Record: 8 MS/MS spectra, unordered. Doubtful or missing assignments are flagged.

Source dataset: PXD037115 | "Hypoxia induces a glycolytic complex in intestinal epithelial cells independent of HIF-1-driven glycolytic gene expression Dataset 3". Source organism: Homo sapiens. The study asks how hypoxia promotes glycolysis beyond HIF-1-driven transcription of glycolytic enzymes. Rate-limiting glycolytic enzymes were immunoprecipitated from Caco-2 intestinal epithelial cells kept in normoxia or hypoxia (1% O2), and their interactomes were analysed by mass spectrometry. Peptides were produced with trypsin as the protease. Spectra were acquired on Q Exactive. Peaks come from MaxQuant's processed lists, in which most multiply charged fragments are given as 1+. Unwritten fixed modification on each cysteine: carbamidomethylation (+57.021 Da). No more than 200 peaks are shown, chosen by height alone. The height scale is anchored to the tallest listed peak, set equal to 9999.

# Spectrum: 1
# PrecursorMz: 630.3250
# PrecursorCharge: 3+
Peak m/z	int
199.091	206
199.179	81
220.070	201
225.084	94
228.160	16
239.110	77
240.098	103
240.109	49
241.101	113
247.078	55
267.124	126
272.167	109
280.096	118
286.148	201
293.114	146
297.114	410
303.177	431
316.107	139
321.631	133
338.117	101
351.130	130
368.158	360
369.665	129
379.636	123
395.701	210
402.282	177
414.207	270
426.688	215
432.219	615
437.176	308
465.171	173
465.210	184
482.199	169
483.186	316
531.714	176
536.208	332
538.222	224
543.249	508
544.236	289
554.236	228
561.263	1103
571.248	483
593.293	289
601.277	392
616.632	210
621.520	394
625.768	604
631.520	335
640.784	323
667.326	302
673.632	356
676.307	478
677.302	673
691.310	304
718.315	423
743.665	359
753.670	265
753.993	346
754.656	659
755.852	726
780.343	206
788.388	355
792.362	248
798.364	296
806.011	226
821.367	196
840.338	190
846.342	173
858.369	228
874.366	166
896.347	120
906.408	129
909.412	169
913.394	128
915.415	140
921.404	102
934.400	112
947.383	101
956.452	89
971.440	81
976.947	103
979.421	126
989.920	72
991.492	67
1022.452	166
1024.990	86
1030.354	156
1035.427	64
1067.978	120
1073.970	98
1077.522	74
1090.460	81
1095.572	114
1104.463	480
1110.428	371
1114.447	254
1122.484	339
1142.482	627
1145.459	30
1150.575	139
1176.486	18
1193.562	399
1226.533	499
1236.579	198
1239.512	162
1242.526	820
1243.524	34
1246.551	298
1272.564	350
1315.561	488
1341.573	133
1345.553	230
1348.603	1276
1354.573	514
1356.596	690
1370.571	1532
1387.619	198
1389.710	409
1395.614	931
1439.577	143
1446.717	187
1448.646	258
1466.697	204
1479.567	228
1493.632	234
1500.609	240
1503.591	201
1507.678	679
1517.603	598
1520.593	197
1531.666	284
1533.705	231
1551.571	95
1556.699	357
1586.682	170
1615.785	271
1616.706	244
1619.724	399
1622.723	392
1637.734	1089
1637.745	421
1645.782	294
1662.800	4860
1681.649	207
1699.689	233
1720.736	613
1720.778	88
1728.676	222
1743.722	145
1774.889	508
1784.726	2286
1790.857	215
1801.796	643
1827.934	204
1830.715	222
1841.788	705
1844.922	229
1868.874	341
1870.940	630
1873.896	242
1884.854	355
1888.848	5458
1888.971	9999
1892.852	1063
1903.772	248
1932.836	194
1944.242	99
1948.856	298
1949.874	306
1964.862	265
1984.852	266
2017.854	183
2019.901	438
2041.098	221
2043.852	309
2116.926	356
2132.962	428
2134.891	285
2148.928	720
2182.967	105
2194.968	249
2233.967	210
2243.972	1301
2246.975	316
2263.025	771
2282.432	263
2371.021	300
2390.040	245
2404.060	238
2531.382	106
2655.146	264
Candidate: unidentified
Precursor neutral mass: 1887.953 Da

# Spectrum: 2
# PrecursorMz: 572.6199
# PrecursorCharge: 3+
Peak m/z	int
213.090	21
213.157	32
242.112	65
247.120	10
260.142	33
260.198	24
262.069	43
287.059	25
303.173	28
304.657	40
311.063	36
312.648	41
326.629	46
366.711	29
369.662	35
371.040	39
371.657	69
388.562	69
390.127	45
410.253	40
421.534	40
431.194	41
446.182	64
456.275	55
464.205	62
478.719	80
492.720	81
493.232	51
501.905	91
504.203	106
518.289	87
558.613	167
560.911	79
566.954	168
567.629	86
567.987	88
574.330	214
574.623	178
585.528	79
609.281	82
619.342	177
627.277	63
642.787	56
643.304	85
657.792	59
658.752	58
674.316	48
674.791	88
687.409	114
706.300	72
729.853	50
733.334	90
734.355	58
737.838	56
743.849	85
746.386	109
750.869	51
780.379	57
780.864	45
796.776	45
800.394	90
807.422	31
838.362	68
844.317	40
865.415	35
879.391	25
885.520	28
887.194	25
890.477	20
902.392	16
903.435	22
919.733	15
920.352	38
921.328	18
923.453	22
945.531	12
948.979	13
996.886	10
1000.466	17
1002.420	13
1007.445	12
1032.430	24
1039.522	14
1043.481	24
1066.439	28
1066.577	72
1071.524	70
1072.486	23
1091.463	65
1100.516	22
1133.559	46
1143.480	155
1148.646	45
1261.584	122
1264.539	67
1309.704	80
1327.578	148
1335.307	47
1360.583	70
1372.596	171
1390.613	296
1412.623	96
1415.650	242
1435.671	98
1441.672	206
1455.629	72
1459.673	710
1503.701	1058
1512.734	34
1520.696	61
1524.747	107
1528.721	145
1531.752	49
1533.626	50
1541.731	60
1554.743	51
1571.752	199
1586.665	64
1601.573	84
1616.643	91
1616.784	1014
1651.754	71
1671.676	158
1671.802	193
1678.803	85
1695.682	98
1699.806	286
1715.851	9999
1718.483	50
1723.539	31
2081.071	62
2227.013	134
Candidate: VLLESEQFLTELTR + a calcium ion in place of two protons (+37.947 Da) (site open), uncertain, 40% or none of these, uncertain, 60%
Precursor neutral mass: 1714.838 Da
Fragment matches:
* 213.157 = b2+
* 366.711 = y6++
* 493.232 = b4+
* 501.905 = y12+++
* 518.289 = y4+
* 566.954 = p-NH3+++
* 619.342 = y5+
* 743.849 = y12-NH3++
* 800.394 = y13-NH3++
* 1372.596 = y11-H2O+
* 1390.613 = y11+
* 1503.701 = y12+
* 1541.731 = b13+
* 1616.784 = y13+
* 1715.851 = p+

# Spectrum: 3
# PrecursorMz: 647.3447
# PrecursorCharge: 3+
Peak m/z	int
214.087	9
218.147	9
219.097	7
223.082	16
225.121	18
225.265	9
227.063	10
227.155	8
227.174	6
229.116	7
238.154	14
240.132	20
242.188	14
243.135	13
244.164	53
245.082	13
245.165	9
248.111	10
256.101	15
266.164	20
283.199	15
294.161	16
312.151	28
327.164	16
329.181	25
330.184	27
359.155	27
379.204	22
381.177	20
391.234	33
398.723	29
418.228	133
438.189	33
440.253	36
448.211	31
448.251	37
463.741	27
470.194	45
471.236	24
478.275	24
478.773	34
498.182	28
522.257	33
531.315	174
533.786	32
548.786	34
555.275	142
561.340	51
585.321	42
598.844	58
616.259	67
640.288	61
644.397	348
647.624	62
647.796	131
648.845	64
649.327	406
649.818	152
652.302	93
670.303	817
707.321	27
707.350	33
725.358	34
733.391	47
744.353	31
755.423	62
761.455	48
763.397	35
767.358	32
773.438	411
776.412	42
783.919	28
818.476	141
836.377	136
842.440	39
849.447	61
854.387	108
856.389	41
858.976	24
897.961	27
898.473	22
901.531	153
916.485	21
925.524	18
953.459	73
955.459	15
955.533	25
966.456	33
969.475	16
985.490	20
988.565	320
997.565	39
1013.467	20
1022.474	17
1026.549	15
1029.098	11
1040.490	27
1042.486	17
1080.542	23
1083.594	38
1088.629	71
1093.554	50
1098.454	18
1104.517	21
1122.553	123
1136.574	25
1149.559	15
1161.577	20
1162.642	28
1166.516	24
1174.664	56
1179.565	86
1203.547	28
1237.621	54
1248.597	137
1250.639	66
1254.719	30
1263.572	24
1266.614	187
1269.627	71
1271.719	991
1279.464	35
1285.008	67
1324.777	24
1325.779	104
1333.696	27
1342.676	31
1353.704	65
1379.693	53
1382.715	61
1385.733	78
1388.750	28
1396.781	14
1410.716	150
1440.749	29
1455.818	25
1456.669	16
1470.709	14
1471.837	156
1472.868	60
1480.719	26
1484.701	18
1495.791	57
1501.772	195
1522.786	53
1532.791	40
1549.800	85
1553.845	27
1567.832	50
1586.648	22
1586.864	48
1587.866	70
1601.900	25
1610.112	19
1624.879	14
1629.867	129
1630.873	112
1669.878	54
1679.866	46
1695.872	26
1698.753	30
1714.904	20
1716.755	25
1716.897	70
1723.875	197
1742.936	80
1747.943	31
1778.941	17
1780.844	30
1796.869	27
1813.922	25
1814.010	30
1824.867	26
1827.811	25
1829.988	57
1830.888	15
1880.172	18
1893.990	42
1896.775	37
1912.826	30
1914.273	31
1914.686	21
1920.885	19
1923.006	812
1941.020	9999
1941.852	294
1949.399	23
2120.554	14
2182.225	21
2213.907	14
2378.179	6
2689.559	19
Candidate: ELED[Dehydrated]FKLQHGSILGFPK, outside chance, 15% or E[Dehydrated]LEDFKLQHGSILGFPK, outside chance, 10% or ELE[Dehydrated]DFKLQHGSILGFPK, outside chance, 10% or none of these, favoured, 65%
The site of the modification is ambiguous.
Precursor neutral mass: 1939.012 Da
Fragment matches (top candidate):
* 225.121 = b2-H2O+
* 243.135 = b2+
* 244.164 = y2+
* 245.165 = y2+ iso1
* 391.234 = y3+
* 448.251 = y4+
* 478.275 = y9++
* 533.786 = y10-NH3++
* 561.340 = y5+
* 598.844 = y11++
* 616.259 = b5+
* 744.353 = b6+
* 761.455 = y7+
* 776.412 = y14-NH3++
* 818.476 = y8+
* 849.447 = y15++
* 955.533 = y9+
* 985.490 = b8+
* 1083.594 = y10+
* 1122.553 = b9+
* 1161.577 = b10-H2O+
* 1179.565 = b10+
* 1248.597 = b11-H2O+
* 1266.614 = b11+
* 1324.777 = y12+
* 1379.693 = b12+
* 1471.837 = y13+
* 1532.791 = b14-NH3+
* 1549.800 = b14+
* 1679.866 = b15-NH3+

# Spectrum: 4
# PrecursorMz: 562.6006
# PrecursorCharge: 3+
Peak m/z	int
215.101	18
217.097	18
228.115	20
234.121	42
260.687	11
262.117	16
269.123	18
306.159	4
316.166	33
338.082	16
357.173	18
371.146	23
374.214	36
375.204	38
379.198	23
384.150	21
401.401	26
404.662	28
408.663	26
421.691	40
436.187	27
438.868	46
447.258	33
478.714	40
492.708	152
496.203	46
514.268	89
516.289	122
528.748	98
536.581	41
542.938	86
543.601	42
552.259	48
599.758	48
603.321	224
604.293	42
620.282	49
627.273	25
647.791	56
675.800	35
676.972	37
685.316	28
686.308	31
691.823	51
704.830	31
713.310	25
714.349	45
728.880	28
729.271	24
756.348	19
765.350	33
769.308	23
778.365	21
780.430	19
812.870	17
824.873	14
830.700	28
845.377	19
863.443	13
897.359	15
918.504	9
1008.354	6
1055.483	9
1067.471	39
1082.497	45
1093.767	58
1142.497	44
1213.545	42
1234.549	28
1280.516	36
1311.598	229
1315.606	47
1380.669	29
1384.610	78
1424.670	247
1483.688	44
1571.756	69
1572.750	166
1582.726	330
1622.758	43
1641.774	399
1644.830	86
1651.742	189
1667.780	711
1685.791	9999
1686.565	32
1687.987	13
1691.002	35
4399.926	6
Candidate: NFILDQTNVSAAAQR with a calcium ion in place of two protons (+37.947 Da); the site is not settled, uncertain, 40% or none of these, uncertain, 60%
Precursor neutral mass: 1684.780 Da
Fragment matches:
* 234.121 = a2+
* 262.117 = b2+
* 374.214 = y3+
* 375.204 = b3+
* 514.268 = y10-H2O++
* 516.289 = y5+
* 599.758 = y11++
* 603.321 = y6+
* 647.791 = y12-NH3++
* 769.308 = b6+
* 1311.598 = y12+
* 1424.670 = y13+
* 1571.756 = y14+
* 1685.791 = p+

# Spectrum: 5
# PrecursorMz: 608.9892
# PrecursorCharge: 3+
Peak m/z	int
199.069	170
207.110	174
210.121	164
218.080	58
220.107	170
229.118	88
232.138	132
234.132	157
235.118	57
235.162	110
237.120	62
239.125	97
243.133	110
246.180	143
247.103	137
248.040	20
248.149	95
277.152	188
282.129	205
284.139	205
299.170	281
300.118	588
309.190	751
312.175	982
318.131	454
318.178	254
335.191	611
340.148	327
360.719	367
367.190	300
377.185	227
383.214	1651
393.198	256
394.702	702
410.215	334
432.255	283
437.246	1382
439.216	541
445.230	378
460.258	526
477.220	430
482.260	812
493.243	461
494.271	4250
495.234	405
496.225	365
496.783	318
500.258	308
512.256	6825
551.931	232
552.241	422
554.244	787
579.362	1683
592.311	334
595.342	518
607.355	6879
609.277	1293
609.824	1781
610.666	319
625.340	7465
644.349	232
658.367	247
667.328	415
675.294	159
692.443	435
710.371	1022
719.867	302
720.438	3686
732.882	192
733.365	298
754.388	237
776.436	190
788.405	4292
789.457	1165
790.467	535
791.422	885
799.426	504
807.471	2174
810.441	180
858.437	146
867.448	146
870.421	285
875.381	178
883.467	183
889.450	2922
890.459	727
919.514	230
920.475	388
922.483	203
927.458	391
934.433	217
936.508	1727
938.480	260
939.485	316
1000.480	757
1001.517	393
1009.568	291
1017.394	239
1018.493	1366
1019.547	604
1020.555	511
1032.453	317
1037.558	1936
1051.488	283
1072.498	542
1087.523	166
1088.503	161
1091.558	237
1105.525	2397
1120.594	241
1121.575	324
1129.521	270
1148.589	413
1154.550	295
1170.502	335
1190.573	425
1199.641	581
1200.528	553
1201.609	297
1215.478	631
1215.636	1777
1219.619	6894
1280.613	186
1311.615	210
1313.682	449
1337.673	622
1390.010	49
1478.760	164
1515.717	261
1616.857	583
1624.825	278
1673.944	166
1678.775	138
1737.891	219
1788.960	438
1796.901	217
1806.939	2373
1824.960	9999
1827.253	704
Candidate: no confident match
Precursor neutral mass: 1823.946 Da

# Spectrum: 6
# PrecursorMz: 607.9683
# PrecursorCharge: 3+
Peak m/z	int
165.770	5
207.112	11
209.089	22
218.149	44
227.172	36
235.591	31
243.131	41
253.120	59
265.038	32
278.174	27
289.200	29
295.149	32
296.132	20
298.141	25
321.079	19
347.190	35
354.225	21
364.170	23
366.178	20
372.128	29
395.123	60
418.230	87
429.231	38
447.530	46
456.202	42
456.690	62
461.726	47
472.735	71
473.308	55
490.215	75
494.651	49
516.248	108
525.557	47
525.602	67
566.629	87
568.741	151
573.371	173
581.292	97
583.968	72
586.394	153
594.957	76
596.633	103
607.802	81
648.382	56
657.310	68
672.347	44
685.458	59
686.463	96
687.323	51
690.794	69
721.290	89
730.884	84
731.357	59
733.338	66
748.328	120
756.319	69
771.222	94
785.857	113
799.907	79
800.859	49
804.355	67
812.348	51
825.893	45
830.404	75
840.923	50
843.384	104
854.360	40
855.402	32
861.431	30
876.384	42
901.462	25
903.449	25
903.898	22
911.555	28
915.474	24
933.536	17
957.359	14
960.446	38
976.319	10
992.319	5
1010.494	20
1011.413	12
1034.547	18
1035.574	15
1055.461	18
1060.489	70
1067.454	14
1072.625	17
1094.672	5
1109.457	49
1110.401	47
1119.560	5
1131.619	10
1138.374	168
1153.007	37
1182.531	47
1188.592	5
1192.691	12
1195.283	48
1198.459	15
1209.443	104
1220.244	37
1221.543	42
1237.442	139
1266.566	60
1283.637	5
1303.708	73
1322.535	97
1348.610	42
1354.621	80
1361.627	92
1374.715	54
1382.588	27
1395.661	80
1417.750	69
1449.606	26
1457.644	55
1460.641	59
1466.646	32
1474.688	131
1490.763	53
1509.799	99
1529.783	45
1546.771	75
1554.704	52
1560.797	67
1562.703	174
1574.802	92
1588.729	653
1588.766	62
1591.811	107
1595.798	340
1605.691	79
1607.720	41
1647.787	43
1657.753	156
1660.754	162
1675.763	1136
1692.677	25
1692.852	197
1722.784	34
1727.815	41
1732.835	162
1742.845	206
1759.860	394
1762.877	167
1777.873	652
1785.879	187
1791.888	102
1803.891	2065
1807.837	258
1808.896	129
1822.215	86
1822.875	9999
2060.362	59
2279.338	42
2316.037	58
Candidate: ETSSDVALASHILTALR + a calcium ion in place of two protons (+37.947 Da) (site open), uncertain, 40% or none of these, uncertain, 60%
Precursor neutral mass: 1820.883 Da
Fragment matches:
* 568.741 = b11++
* 573.371 = y5+
* 686.463 = y6+
* 1094.672 = y10+
* 1417.750 = y13+
* 1574.802 = y15-NH3+
* 1591.811 = y15+
* 1647.787 = b16+
* 1692.852 = y16+

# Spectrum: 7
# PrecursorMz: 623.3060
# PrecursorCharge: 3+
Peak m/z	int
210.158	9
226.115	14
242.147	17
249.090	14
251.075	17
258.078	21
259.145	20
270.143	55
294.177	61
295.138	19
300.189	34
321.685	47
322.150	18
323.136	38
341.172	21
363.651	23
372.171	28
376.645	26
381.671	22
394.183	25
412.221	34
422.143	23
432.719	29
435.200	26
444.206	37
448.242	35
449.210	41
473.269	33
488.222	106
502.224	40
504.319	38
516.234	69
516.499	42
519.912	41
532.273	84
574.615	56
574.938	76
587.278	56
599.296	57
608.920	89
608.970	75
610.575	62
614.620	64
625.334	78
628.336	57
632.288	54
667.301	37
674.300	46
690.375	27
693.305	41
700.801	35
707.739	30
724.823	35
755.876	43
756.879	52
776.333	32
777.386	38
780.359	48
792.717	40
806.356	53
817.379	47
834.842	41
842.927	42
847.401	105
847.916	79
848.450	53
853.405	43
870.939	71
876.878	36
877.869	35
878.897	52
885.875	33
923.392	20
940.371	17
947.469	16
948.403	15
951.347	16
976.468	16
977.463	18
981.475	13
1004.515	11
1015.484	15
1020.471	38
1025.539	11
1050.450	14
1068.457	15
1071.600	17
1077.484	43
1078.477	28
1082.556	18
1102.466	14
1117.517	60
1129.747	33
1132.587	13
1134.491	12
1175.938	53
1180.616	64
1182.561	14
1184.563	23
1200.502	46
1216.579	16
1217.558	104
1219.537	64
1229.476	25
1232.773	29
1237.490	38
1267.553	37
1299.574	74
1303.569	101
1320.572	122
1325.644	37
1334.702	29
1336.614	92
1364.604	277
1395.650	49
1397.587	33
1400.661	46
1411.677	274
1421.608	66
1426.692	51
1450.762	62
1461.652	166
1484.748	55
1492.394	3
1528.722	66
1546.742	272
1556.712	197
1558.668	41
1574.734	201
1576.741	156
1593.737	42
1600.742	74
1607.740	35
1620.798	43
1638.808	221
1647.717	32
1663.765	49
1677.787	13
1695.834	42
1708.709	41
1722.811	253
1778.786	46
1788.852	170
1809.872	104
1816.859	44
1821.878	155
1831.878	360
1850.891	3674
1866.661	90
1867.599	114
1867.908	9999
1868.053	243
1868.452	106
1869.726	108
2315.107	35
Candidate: unidentified
Precursor neutral mass: 1866.896 Da

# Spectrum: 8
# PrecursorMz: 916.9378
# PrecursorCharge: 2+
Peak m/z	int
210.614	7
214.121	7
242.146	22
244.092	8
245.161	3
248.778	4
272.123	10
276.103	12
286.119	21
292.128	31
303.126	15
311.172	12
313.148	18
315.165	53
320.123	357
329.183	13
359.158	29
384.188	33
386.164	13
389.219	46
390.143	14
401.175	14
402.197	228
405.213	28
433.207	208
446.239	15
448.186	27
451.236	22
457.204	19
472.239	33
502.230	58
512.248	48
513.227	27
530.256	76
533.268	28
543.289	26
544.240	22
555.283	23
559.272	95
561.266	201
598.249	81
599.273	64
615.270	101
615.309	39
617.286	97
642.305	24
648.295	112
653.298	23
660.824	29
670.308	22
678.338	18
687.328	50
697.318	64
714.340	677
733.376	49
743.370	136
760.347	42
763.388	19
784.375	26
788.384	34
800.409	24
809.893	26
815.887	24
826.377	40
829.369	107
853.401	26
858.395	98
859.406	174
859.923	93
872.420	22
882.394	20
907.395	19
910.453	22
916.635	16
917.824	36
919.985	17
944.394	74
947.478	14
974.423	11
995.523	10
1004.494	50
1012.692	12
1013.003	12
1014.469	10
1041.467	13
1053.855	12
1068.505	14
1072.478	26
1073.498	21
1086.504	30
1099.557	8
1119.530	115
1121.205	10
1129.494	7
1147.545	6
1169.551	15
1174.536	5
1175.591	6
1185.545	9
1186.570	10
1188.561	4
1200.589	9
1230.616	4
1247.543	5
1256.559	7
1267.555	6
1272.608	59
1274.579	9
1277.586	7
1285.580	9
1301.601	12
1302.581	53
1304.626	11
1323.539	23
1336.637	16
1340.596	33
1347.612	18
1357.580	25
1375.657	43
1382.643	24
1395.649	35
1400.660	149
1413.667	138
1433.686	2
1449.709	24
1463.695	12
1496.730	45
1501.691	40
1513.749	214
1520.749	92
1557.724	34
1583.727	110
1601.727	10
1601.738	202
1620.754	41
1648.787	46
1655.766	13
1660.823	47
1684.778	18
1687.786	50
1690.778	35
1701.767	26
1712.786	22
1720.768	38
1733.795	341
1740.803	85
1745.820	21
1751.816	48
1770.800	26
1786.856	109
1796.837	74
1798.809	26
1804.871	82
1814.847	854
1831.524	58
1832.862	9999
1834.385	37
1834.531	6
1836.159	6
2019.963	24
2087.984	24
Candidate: GDFLFSSDHLIEMATK, carrying a sodium ion in place of a proton (+21.982 Da) at an undetermined site, uncertain, 40% or none of these, uncertain, 60%
Precursor neutral mass: 1831.861 Da
Fragment matches:
* 292.128 = a3+
* 320.123 = b3+
* 405.213 = a4+
* 433.207 = b4+
* 697.318 = y6-NH3+
* 714.340 = y6+
* 947.478 = y8-NH3+
* 1119.530 = b10+
* 1382.643 = y12-H2O+
* 1400.660 = y12+
* 1496.730 = y13-NH3+
* 1513.749 = y13+
* 1660.823 = y14+
* 1832.862 = p+